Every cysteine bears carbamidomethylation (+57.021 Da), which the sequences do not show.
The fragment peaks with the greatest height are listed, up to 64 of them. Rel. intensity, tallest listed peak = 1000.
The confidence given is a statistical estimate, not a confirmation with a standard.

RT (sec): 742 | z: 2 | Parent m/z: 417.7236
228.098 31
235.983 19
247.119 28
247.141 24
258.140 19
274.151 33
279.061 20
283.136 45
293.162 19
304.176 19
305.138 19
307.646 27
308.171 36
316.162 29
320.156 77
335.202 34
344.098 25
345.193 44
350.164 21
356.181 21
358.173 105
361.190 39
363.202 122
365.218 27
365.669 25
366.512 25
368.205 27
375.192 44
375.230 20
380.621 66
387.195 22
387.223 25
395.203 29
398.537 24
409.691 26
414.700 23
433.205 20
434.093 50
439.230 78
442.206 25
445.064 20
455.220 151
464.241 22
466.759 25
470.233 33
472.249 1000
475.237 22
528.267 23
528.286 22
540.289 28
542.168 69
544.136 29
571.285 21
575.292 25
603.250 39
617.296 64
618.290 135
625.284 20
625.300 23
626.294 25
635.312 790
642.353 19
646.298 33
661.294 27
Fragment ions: 335.202 a3 | 345.193 b3-H2O | 358.173 y3-NH3 | 363.202 b3 | 375.192 y3 | 455.220 y4-NH3 | 472.249 y4 | 617.296 y5-H2O | 618.290 y5-NH3 | 635.312 y5
Peptide call: AKYPAER
Est. probability: 80%
Competing matches: another sequence or form (confidence 20%)

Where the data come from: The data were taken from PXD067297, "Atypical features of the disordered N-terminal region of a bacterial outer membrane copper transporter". The sample was obtained from Caulobacter vibrioides NA1000. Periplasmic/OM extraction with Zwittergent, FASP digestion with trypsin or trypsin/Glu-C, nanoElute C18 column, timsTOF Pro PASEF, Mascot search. Sample conditions: strain: NA1000; medium: PYE. Digestion was done with trypsin. The data come from timsTOF Pro.